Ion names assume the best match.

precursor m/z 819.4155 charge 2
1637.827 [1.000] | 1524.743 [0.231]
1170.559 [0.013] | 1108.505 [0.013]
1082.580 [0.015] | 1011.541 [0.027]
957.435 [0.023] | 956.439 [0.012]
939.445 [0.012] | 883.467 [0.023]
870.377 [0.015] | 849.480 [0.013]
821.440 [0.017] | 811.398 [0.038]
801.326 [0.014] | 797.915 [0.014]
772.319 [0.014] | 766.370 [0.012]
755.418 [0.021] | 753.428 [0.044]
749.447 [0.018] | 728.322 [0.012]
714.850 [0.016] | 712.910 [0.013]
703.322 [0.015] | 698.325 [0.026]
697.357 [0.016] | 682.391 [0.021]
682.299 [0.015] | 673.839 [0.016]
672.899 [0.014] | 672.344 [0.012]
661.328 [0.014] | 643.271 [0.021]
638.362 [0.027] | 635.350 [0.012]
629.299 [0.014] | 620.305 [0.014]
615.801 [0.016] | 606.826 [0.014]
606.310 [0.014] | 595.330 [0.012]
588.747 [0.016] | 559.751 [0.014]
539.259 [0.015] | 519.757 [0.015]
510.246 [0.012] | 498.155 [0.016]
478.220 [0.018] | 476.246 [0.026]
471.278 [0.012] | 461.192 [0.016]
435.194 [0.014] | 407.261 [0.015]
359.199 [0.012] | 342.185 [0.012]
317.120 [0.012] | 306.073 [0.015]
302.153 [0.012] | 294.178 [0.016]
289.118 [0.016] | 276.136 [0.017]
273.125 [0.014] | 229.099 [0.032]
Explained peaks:
- 294.178: y2
- 342.185: b3
- 407.261: y3
- 539.259: b5-H2O
- 682.391: y5
- 753.428: y6
- 956.439: b9
- 1524.743: y13
- 1637.827: precursor
Assignment: IPMSQAQEAFQLFK [probable]
Explained intensity: 60%
Bond coverage: 6 of 13
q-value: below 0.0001
Measured neutral mass: 1636.816 Da
Residues the ladder does not order: P2-M3, S4-E8, F10-Q11, F13-K14

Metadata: Enzymatic digestion was performed using trypsin.